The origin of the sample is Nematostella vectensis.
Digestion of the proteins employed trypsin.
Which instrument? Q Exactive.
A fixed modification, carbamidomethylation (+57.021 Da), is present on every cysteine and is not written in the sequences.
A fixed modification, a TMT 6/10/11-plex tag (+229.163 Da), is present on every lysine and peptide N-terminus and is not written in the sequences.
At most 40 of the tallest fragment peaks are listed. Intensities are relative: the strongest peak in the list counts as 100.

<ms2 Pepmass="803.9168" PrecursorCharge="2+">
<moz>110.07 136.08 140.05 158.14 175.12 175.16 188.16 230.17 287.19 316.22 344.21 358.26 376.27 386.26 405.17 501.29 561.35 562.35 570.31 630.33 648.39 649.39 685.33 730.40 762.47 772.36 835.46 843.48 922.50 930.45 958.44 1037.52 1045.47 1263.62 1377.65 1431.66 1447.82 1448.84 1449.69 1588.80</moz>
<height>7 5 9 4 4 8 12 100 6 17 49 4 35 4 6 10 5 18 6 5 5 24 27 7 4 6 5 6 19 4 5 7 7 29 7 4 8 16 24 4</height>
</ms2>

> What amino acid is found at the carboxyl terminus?
Residue: lysine (K).

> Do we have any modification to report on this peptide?
No.

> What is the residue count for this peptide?
A total of 9 residues.

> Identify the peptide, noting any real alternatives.
NPEDSWSWK
Chance of being right: 99%

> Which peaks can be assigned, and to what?
230.17  cleaved tag
316.22  a1
344.21  b1
358.26  y1-18
376.27  y1
562.35  y2
570.31  b3
649.39  y3
685.33  b4
772.36  b5
835.46  y4
922.50  y5
930.45  a6
958.44  b6
1037.52  y6
1045.47  b7
1263.62  y8

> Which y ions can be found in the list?
y1, y2, y3, y4, y5, y6 and y8.

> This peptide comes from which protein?
MACPF domain-containing protein (NEMVEDRAFT_v1g166322, A7S4G2), residues 164 to 172.